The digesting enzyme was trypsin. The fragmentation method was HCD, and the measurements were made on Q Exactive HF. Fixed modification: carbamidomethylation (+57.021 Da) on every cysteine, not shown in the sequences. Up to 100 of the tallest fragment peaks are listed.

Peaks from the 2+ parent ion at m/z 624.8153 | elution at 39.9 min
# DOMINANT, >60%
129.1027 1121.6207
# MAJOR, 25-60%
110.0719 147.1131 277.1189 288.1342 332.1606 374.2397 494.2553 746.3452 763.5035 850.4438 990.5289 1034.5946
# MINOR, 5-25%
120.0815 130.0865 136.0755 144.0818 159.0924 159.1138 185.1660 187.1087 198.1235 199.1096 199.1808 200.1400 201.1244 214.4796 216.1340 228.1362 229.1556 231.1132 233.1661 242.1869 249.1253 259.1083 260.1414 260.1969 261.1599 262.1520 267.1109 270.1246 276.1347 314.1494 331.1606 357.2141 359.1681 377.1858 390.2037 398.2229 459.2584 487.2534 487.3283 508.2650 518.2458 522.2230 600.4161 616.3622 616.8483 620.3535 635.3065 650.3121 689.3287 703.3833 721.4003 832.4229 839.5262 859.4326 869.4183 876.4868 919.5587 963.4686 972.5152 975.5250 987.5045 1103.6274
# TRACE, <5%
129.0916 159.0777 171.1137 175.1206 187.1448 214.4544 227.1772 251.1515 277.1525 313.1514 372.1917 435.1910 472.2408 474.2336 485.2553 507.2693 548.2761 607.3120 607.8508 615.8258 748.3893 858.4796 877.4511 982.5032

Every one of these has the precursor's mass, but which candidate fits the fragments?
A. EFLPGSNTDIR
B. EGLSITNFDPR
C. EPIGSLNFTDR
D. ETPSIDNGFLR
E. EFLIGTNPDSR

E = EFLIGTNPDSR. Matched b and y ions: 6 for A, 1 for B, 1 for C, 1 for D and 9 for E.

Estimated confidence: firm, 99%
Annotation: 746.3452 y7; 277.1189 b2; 120.0815 imm. F; 859.4326 y8; 249.1253 a2; 972.5152 y9; 259.1083 b2-H2O; 262.1520 y2; 359.1681 y3-H2O; 689.3287 y6; 390.2037 b3; 175.1206 y1; 474.2336 y4; 372.1917 b3-H2O
Apparently also in the isolation window: KSDGVYIINLK, charge 2, m/z 625.36; its peaks: 147.1131 y1; 216.1340 b2; 260.1969 y2; 331.1606 b3; 374.2397 y3; 487.2534 b5; 487.3283 y4; 876.4868 b8; 990.5289 b9; 1034.5946 y9; 1121.6207 y10